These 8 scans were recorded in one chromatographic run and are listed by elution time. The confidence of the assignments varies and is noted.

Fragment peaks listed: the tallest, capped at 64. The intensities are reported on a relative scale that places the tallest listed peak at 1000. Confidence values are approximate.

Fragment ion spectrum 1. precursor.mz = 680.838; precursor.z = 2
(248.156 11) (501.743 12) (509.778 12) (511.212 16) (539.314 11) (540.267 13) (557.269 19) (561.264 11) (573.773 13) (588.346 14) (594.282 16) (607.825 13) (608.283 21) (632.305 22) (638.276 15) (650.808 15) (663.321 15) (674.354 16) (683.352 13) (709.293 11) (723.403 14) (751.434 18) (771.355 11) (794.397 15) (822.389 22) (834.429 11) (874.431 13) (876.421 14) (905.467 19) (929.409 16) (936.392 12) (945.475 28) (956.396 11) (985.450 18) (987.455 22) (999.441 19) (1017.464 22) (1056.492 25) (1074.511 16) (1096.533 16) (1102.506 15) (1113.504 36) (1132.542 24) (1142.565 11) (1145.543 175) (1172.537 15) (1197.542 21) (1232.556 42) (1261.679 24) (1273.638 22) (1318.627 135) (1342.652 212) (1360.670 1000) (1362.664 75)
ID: SKAEAEALYQTK, carrying a sodium ion in place of a proton (+21.982 Da) at an undetermined site
Confidence in the match: 90%
Observed mass: 1359.661 Da
Assignments: 1360.670 [prec]; 1145.543 [y10]; 1113.504 [b10]; 945.475 [y8]; 1056.492 [y9-H2O]; 822.389 [b8]; 1273.638 [y11]; 1197.542 [b11-NH3]; 557.269 [b10²⁺]; 985.450 [b9]; 1074.511 [y9]; 794.397 [a8]; 638.276 [b6]; 723.403 [y6]; 874.431 [y7]; 248.156 [y2]

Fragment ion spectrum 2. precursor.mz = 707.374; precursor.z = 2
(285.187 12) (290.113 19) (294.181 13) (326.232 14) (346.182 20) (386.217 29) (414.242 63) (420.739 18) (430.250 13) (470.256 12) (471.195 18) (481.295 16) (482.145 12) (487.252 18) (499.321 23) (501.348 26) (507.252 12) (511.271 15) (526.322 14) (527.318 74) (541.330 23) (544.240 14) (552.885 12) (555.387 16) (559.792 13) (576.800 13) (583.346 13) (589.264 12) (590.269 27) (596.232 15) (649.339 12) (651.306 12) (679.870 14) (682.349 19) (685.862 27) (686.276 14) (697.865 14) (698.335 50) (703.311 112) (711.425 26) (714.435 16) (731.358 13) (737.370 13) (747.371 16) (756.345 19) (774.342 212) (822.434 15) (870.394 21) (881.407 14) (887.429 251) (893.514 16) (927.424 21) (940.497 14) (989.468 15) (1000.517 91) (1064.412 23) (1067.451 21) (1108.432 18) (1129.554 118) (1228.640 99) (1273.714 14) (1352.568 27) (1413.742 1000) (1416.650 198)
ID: GKVEIIANDQGNR
Confidence in the match: 99%
Observed mass: 1412.733 Da
Assignments: 1413.742 [prec]; 887.429 [y8]; 774.342 [y7]; 1129.554 [y10]; 703.311 [y6]; 1228.640 [y11]; 1000.517 [y9]; 527.318 [b5]; 414.242 [b4]; 499.321 [a5]; 870.394 [y8-NH3]; 346.182 [y3]; 756.345 [y7-H2O]; 686.276 [y6-NH3]; 940.497 [b9]; 589.264 [y5]; 285.187 [b3]

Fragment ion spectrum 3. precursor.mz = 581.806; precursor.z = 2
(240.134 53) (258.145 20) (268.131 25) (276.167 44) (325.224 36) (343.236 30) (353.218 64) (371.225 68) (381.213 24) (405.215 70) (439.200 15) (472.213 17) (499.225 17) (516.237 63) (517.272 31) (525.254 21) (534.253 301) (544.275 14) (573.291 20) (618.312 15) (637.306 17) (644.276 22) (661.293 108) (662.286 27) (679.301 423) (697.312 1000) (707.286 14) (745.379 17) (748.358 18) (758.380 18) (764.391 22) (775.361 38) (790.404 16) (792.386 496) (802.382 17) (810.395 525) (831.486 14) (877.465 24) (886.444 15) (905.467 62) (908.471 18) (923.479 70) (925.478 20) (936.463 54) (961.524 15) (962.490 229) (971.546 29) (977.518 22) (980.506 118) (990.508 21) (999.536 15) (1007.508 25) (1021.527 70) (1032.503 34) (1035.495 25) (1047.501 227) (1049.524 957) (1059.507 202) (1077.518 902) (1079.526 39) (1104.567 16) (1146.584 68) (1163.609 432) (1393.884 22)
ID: ISGLIYE(-18.01)ETR
Confidence in the match: 35%
Observed mass: 1161.597 Da
Assignments: 1049.524 [y9]; 792.386 [y6]; 679.301 [y5]; 962.490 [y8]; 661.293 [y5-H2O]; 405.215 [y3]; 371.225 [b4]; 353.218 [b4-H2O]; 516.237 [y4]; 905.467 [y7]; 240.134 [b3-H2O]; 276.167 [y2]; 775.361 [y6-NH3]; 1032.503 [y9-NH3]; 662.286 [y5-NH3]; 573.291 [prec-NH3²⁺]; 258.145 [b3]

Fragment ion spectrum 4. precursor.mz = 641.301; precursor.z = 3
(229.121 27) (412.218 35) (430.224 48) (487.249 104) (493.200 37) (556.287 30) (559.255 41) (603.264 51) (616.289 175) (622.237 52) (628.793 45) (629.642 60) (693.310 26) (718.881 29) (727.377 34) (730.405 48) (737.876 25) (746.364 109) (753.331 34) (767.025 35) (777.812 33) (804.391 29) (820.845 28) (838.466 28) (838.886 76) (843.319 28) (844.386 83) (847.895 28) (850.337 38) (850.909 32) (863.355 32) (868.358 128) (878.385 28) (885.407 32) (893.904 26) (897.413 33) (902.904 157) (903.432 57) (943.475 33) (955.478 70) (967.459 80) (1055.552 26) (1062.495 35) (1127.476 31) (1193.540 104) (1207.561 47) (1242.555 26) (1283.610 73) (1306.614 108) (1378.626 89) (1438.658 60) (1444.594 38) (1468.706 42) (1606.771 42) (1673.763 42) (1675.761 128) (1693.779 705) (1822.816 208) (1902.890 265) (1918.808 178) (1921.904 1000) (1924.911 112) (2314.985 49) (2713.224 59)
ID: VESDLKGPEVDIEGPEGK plus an aluminium ion in place of three protons (+23.958 Da), site not determined
Confidence in the match: 90%
Protein match: Neuroblast differentiation-associated protein AHNAK (AHNAK, Q09666); Residues: 4484-4501; Observed mass: 1920.881 Da
Assignments: 1693.779 [y16]; 1822.816 [y17]; 616.289 [y6]; 902.904 [y17-H2O²⁺]; 1675.761 [y16-H2O]; 868.358 [y8]; 746.364 [y14²⁺]; 1306.614 [b12]; 487.249 [y5]; 1193.540 [b11]; 1378.626 [y13]; 838.886 [y16-NH3²⁺]; 955.478 [b9]; 430.224 [y4]; 1606.771 [y15]; 850.337 [y8-H2O]; 412.218 [y4-H2O]; 229.121 [b2]

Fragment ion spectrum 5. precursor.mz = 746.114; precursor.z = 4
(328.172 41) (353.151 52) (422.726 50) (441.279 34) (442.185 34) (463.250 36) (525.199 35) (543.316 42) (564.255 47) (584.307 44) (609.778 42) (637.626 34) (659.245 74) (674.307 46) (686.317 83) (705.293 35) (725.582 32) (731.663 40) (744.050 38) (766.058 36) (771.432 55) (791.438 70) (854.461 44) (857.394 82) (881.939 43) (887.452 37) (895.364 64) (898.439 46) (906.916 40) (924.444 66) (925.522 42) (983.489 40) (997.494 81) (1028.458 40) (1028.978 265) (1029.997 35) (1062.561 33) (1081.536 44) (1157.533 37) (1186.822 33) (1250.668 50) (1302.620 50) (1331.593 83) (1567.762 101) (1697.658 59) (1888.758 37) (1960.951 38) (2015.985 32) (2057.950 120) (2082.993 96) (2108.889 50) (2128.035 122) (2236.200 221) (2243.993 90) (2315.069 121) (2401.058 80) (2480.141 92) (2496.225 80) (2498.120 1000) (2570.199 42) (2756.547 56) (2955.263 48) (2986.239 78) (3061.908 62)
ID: VIISAPSADAPM(+15.99)FVM(+31.99)GVNHEKYDNSLK
Confidence in the match: 25%
Observed mass: 2980.427 Da
Assignments: 2498.120 [y22]; 1028.978 [y17²⁺]; 2480.141 [y22-H2O]; 686.317 [y17³⁺]; 2401.058 [y21]; 854.461 [b9]; 906.916 [y15²⁺]; 1157.533 [y20²⁺]

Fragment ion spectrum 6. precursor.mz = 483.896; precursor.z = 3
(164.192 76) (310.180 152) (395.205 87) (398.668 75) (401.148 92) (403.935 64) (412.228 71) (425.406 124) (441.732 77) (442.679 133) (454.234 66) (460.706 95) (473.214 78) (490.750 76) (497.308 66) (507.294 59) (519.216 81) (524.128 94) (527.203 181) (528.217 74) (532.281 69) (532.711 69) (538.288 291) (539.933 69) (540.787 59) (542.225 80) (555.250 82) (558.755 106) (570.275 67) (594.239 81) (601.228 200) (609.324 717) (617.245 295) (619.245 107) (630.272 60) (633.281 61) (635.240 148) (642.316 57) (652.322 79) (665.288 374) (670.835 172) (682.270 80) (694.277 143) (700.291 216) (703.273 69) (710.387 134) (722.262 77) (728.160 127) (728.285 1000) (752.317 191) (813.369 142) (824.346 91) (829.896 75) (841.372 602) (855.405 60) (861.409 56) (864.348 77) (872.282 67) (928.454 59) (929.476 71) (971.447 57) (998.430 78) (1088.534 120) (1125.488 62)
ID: YISPDQLADLYK, carrying an aluminium ion in place of three protons (+23.958 Da) at an undetermined site
Confidence in the match: 40%
Observed mass: 1448.666 Da
Assignments: 728.285 [b6]; 609.324 [y5]; 841.372 [b7]; 538.288 [y4]; 700.291 [a6]; 310.180 [y2]; 813.369 [a7]; 824.346 [b7-NH3]; 971.447 [y8-H2O]

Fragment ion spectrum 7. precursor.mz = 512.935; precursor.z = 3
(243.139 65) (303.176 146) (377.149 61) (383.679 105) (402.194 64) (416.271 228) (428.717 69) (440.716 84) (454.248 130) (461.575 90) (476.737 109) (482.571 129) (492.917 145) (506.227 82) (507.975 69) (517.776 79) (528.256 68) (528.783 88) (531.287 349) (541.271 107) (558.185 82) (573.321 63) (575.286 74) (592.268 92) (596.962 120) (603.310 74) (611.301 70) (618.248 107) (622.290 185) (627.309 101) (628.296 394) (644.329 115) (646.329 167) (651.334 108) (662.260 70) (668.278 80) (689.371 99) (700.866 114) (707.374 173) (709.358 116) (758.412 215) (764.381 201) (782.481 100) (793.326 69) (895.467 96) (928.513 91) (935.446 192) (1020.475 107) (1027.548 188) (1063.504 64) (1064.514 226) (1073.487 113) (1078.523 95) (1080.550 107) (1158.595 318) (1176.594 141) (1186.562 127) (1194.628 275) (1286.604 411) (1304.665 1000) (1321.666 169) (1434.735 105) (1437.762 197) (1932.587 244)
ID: none found
Observed mass: 1535.783 Da

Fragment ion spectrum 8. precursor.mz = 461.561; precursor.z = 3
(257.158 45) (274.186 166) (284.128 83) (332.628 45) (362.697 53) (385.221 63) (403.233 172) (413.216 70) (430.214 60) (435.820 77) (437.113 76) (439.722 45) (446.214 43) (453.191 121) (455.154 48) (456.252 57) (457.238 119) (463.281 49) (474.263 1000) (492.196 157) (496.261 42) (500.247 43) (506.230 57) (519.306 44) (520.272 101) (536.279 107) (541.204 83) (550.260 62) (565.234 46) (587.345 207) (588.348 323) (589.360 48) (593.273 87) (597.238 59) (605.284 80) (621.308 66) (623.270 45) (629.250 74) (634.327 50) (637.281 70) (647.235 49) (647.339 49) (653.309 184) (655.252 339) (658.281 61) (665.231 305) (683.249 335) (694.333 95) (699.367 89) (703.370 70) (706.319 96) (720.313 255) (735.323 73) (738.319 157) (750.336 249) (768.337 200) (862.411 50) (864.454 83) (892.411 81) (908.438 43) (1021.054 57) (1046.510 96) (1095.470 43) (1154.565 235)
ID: DLDLDSIIAEVR, carrying an aluminium ion in place of three protons (+23.958 Da) at an undetermined site
Confidence in the match: 90%
Observed mass: 1381.661 Da
Assignments: 474.263 [y4]; 655.252 [a6]; 683.249 [b6]; 665.231 [b6-H2O]; 1154.565 [y10]; 587.345 [y5]; 403.233 [y3]; 274.186 [y2]; 453.191 [internal LD(+23.96)SI]; 457.238 [b4]; 520.272 [y9²⁺]; 385.221 [y3-H2O]; 456.252 [y4-H2O]; 634.327 [y11²⁺]; 257.158 [y2-NH3]; 908.438 [y8-H2O]

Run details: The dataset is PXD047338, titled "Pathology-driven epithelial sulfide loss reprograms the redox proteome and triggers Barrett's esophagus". Organism(s): Homo sapiens. Recorded for this sample: material: esophageal biopsy. Digested with trypsin. Acquisition instrument: timsTOF Pro 2.